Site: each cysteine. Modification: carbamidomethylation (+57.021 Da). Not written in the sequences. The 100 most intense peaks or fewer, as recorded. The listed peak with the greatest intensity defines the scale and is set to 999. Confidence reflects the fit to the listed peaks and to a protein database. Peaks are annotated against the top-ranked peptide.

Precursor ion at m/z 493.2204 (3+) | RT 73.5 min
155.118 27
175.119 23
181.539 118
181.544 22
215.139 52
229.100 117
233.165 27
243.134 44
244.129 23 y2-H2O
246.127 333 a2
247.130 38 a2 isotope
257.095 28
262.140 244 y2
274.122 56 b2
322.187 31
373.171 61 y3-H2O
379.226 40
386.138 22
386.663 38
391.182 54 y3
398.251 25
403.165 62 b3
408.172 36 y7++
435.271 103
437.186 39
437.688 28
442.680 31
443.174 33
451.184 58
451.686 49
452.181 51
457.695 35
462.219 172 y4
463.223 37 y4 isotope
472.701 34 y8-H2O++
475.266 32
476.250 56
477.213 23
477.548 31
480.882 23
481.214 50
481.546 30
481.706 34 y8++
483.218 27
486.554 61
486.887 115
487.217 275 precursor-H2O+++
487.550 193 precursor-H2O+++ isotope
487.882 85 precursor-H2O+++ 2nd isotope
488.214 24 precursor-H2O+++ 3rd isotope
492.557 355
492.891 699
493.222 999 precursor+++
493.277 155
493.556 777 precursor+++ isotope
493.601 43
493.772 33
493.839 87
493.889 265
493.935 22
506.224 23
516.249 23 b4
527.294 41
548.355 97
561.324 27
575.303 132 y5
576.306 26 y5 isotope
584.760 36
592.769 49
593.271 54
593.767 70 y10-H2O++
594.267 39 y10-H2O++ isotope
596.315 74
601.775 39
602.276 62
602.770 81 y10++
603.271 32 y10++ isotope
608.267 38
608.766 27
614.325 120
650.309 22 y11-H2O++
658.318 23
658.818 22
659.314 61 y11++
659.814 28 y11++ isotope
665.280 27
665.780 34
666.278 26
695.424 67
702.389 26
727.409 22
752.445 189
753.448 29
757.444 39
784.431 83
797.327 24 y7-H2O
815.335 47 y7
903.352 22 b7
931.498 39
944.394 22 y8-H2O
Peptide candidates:
#1 CLELFSELAEDK, carrying an aluminium ion in place of three protons (+23.958 Da) at an undetermined site	0.90
Species: Homo sapiens

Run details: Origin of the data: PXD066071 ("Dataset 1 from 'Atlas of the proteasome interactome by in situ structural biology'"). The specimen is from Homo sapiens. In situ photo-crosslinking (SDA, UV) of HCT116 cells with a tagged proteasome subunit, followed by pull-down and crosslinking mass spectrometry to map proteasome interactions. These runs are size-exclusion fractions of enriched crosslinked peptides from the 26S proteasome, measured with a BoxCar method. Recorded for this sample: treatment: in situ SDA crosslinking with UV; fraction: SEC fraction 9. Digested with trypsin. For these measurements the instrument was Orbitrap Eclipse.